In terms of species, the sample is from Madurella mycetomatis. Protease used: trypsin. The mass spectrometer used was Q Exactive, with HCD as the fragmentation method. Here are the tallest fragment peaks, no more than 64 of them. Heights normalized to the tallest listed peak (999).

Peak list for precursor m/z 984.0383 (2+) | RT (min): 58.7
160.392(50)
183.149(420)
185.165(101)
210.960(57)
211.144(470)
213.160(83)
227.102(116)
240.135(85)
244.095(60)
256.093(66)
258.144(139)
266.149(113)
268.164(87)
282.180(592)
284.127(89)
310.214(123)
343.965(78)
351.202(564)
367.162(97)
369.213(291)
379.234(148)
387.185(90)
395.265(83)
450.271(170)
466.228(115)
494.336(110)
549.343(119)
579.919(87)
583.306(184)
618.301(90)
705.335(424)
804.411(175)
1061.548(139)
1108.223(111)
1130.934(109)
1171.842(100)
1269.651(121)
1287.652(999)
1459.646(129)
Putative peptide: VLPLASVPEGTVVSNVEEK (0.90)
Calculated mass: 1966.0623 Da
Bonds covered: 8 of 18
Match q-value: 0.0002
Protein match: Uncharacterized protein (MMYC01_202458, A0A175WC50)
Taxon: Madurella mycetomatis
Neutral mass: 1966.062 Da
Order taken from the database: V1-L2, L4-A5, S6-V7, P8-E9, G10-V12, N15-K19
Marked peaks:
y12: 1287.652
internal PLA: 282.180
y6: 705.335
internal PLAS: 369.213
internal PEGTVV: 583.306
y7: 804.411
y2-H2O: 258.144
y10: 1061.548
b3: 310.214
y12-H2O: 1269.651
b5: 494.336
a2: 185.165
y5: 618.301
y3-H2O: 387.185
internal PEG: 284.127
b2: 213.160
internal LPLA: 395.265